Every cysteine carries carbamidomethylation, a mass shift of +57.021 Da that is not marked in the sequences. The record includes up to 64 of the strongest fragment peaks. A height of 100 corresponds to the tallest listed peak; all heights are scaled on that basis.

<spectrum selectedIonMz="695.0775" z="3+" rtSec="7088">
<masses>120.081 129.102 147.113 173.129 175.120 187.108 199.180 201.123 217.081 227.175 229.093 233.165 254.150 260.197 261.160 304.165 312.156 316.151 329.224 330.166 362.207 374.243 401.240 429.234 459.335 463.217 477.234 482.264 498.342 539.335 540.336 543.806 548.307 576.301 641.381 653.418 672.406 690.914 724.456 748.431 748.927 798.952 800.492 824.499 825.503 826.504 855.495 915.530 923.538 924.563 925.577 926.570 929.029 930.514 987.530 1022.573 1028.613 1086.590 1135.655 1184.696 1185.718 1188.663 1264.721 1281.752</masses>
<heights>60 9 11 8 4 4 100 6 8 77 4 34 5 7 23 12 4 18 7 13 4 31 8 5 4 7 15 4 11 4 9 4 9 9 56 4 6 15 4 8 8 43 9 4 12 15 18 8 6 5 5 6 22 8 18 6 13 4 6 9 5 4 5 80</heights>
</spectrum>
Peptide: LLFLTDVPGVLDKNGQLIK (confidence 0.50); alternatively LLFLTDVPGVLDKNGQLLK (confidence 0.50)
These differ only by I and L, which have the same mass.
Measured neutral mass: 2082.211 Da
Assignments (top candidate):
y1: 147.113
y2: 260.197
y6: 672.406
y7: 800.492
y8: 915.530
y9: 1028.613
y11: 1184.696
y12: 1281.752
y12^2: 641.381
y13^2: 690.914
y14^2: 748.431
y15^2: 798.952
y16^2: 855.495
y17^2: 929.029
b2: 227.175
b3: 374.243
y1-H2O: 129.102
y12-NH3: 1264.721
a2: 199.180
int(TD): 217.081
int(LF-CO): 233.165
int(VPG): 254.150
int(LF): 261.160
int(DVP): 312.156
int(TDV): 316.151
int(LTD): 330.166
int(FLT): 362.207
int(LTDV): 429.234
int(FLTD): 477.234
int(PGVLD): 482.264
F immonium: 120.081
y14^2 isotope: 748.927

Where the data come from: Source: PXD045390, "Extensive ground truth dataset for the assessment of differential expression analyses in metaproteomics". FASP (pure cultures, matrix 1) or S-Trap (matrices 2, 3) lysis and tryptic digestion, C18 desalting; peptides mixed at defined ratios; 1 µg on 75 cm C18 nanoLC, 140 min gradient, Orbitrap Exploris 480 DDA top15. The peptides result from digestion with trypsin. Note that the data were acquired on Orbitrap Exploris 480 with HCD fragmentation.